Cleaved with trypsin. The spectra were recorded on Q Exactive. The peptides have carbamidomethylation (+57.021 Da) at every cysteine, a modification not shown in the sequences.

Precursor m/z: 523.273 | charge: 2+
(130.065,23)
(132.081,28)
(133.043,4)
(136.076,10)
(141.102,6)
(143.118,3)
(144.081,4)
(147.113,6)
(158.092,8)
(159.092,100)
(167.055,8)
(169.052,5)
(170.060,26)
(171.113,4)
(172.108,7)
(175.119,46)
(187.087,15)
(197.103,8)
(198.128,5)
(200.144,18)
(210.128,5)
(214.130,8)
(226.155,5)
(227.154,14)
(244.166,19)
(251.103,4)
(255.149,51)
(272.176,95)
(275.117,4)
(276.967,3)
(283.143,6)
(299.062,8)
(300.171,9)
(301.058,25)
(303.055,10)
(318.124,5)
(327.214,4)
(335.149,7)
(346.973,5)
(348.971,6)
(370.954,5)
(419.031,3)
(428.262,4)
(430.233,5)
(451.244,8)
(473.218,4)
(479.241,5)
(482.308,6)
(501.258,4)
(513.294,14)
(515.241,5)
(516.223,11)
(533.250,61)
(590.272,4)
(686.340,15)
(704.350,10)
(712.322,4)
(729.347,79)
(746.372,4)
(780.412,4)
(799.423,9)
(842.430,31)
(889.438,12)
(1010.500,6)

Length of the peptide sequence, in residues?
8 residues long.

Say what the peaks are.
175.119 -> y1 | 335.149 -> y2 | 533.250 -> y4 | 746.372 -> y6 | 430.233 -> y7^2+ | 300.171 -> b2 | 513.294 -> b4 | 158.092 -> y1-17 | 318.124 -> y2-17 | 515.241 -> y4-18 | 516.223 -> y4-17 | 729.347 -> y6-17 | 842.430 -> y7-17 | 272.176 -> a2 | 143.118 -> internal IG-28 | 171.113 -> internal IG | 214.130 -> internal GR | 327.214 -> internal IGR | 133.043 -> immonium C(cam) | 159.092 -> immonium W

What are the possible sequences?
1. WIGRPTCR	confident

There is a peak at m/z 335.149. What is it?
That's y2 at m/z 335.149, in other words the last 2 residues (CR), charge 1+.

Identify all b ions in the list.
b2 and b4.

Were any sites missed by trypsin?
No, none.

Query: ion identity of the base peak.
The peak at m/z 159.092 belongs to immonium W, i.e. the immonium ion of tryptophan.